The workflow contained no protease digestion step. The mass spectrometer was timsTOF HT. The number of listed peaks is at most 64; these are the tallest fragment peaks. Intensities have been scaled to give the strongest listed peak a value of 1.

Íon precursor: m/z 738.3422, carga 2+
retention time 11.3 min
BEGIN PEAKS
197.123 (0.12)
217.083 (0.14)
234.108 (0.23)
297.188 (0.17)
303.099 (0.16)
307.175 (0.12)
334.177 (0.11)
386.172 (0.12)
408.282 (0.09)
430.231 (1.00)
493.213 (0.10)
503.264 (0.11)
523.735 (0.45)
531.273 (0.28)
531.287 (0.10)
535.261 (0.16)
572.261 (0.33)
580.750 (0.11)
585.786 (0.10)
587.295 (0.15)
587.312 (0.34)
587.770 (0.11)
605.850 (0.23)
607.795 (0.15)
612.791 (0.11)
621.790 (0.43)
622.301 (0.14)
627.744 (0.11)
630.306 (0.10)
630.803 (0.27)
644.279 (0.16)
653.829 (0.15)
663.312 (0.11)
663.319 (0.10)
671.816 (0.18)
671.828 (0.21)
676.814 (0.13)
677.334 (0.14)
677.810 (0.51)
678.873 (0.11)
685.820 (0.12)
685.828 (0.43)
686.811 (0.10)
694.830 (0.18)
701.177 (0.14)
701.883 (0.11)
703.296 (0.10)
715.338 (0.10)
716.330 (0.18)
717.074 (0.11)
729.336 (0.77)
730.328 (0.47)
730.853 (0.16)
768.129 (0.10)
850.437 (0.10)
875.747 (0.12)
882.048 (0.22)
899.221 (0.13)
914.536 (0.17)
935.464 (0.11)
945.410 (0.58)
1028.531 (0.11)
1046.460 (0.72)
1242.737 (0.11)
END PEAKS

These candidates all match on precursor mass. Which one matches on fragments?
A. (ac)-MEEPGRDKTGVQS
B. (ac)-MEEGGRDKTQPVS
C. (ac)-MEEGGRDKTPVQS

Best fit: C
Per candidate, the matched b and y ions number 6 for A, 9 for B and 11 for C.

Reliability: 0.99
Peak identities: 430.231 y4; 729.336 parent-H2O(2+); 1046.460 b9; 945.410 b8; 523.735 b9(2+); 621.790 b11(2+); 572.261 b10(2+); 531.273 y5; 234.108 y2; 303.099 b2; 587.295 y11(2+); 217.083 y2-NH3; 676.814 b12-H2O(2+); 685.820 b12(2+); 612.791 b11-H2O(2+)